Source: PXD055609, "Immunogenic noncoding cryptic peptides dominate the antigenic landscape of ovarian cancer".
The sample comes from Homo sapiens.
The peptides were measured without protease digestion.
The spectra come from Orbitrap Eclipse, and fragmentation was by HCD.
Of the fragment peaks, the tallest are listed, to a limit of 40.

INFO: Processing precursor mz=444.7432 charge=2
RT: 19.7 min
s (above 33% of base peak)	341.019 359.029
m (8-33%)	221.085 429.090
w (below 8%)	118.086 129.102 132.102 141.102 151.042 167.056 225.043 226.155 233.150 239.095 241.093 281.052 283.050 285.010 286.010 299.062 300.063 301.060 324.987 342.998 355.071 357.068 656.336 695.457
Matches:
1) KPASGSQTL [good]
Precursor mass error: +0.7 ppm; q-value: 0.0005
Explained peaks: y(1)+ (132.102); b(2)+ (226.155); y(2)+ (233.150); b(7)+ (656.336)